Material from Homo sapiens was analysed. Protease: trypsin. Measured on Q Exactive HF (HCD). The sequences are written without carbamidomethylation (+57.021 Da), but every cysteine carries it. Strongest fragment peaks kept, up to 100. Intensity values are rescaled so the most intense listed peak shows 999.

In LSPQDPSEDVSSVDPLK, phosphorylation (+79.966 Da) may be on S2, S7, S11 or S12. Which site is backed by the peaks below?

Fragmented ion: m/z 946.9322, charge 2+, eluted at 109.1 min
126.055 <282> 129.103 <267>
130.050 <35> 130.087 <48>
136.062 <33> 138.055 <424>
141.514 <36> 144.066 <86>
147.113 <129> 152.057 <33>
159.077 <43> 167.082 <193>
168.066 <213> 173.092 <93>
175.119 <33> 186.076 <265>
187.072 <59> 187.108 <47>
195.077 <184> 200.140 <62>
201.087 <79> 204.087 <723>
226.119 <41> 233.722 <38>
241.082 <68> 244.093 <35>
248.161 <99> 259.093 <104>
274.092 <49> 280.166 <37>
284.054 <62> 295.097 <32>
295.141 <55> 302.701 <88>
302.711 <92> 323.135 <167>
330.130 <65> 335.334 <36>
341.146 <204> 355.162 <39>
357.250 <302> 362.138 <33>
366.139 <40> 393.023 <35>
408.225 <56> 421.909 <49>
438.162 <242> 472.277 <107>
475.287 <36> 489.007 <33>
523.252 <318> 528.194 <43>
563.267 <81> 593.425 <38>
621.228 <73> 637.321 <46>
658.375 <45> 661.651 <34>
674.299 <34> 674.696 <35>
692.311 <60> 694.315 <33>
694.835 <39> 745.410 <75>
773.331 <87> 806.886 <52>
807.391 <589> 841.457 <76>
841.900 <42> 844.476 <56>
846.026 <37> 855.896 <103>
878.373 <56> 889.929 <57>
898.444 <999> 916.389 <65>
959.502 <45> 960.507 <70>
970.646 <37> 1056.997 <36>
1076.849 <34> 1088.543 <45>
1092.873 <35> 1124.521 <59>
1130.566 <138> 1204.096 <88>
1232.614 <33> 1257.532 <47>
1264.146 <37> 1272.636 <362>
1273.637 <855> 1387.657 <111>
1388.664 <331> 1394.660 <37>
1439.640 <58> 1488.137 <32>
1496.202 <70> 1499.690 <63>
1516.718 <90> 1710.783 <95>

There is a fit between b5 at 621.228, y12 at 1272.636 and y13 at 1387.657 and S2, and none between b5 at 621.228, y12 at 1272.636 and y13 at 1387.657 and S7. The modification must be on S2, not on S11, to fit y7 at 745.410, y12 at 1272.636 and y13 at 1387.657. Localization to S2 is in line with y7 at 745.410, y12 at 1272.636 and y13 at 1387.657; localization to S12 is not. The modification is placed on S2, which gives LS[Phospho]PQDPSEDVSSVDPLK.

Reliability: secure, 99%
Annotation: 129.103 -> y1-H2O | 130.087 -> y1-NH3 | 147.113 -> y1 | 280.166 -> b3-H3PO4 | 357.250 -> y3 | 408.225 -> b4-H3PO4 | 472.277 -> y4 | 523.252 -> b5-H3PO4 | 621.228 -> b5 | 658.375 -> y6 | 745.410 -> y7 | 806.886 -> y15++ | 844.476 -> y8 | 959.502 -> y9 | 1088.543 -> y10 | 1272.636 -> y12 | 1387.657 -> y13